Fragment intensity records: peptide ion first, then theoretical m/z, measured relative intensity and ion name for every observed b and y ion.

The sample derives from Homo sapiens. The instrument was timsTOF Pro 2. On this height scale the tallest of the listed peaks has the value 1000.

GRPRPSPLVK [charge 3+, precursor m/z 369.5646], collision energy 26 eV
234.146 <944> = b4++
326.188 <854> = b6++
374.714 <1000> = b7++
431.256 <494> = b8++
456.318 <146> = y4+
467.284 <427> = b4+
543.350 <494> = y5+
564.336 <629> = b5+
640.403 <719> = y6+
748.421 <730> = b7+

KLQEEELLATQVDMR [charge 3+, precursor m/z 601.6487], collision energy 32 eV
306.159 <1000> = y2+
370.245 <112> = b3+
421.186 <765> = y3+
492.274 <439> = b8++
499.287 <521> = b4+
520.255 <112> = y4+
578.316 <275> = b10++
628.330 <112> = b5+
648.313 <398> = y5+
749.361 <459> = y6+
757.373 <235> = b6+
820.398 <439> = y7+
870.457 <214> = b7+
933.482 <286> = y8+
983.541 <102> = b8+
1046.566 <102> = y9+
1054.578 <571> = b9+
1283.684 <112> = b11+

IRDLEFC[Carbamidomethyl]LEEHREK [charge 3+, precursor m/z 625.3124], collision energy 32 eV
285.161 <489> = y4++
314.177 <289> = b5++
349.683 <307> = y5++
385.219 <320> = b3+
387.711 <129> = b6++
414.204 <173> = y6++
432.257 <209> = y3+
467.726 <164> = b7++
470.746 <520> = y7++
498.303 <316> = b4+
524.268 <227> = b8++
550.761 <231> = y8++
569.315 <1000> = y4+
588.790 <187> = b9++
624.296 <284> = y9++
627.346 <707> = b5+
688.817 <49> = y10++
698.358 <880> = y5+
745.359 <133> = y11++
774.414 <520> = b6+
802.872 <227> = y12++
827.401 <236> = y6+
864.412 <138> = b13++
934.445 <302> = b7+
940.485 <409> = y7+
1047.529 <169> = b8+
1100.515 <249> = y8+
1176.572 <178> = b9+
1247.584 <49> = y9+
1305.614 <213> = b10+

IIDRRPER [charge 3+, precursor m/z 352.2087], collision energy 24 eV
175.119 <130> = y1+
279.161 <363> = y4++
304.162 <239> = y2+
327.706 <29> = b5++
342.202 <68> = b3+
357.212 <242> = y5++
376.232 <180> = b6++
401.214 <1000> = y3+
414.725 <410> = y6++
440.754 <345> = b7++
471.267 <304> = y7++
498.303 <65> = b4+
557.315 <168> = y4+

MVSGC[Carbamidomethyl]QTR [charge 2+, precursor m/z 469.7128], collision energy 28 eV
404.225 <734> = y3+
564.256 <248> = y4+
621.277 <416> = y5+
708.309 <1000> = y6+
807.378 <97> = y7+

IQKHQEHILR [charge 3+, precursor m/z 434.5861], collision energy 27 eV
242.150 <119> = b2+
288.203 <176> = y2+
401.287 <304> = y3+
451.236 <97> = b7++
466.757 <1000> = y7++
530.804 <211> = y8++
538.346 <489> = y4+
564.320 <154> = b9++
667.389 <714> = y5+
795.447 <493> = y6+
901.464 <115> = b7+
932.506 <353> = y7+

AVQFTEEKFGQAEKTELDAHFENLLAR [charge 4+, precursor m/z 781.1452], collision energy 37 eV
299.171 <988> = b3+
431.743 <128> = y7++
446.240 <570> = b4+
472.324 <651> = y4+
500.272 <488> = y8++
535.791 <616> = y9++
547.287 <291> = b5+
586.367 <279> = y5+
593.304 <1000> = y10++
715.410 <732> = y6+
764.891 <128> = y13++
805.373 <302> = b7+
862.478 <314> = y7+
893.460 <512> = y15++
912.444 <604> = b16++
928.979 <140> = y16++
999.537 <488> = y8+
1021.519 <128> = y18++
1026.500 <233> = b18++
1062.018 <279> = b19++
1070.574 <291> = y9+
1080.536 <128> = b9+
1095.053 <140> = y19++
1137.557 <419> = b10+
1223.622 <442> = y21++
1288.143 <442> = y22++
1325.625 <326> = b23++

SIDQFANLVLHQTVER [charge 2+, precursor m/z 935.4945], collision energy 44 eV
504.278 <600> = y4+
591.277 <420> = b5+
632.336 <1000> = y5+
662.314 <220> = b6+
769.395 <760> = y6+
981.548 <620> = y8+
1208.675 <220> = y10+
1279.712 <220> = y11+
1467.759 <660> = b13+
1695.870 <700> = b15+

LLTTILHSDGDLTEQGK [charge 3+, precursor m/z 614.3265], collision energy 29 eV
332.193 <540> = y3+
461.235 <290> = y4+
562.283 <1000> = y5+
593.770 <763> = y11++
650.312 <382> = y12++
675.367 <145> = y6+
706.854 <342> = y13++
757.378 <724> = y14++
790.394 <447> = y7+
807.902 <947> = y15++
847.416 <276> = y8+
864.444 <145> = y16++
962.443 <790> = y9+
1049.475 <342> = y10+
1186.533 <132> = y11+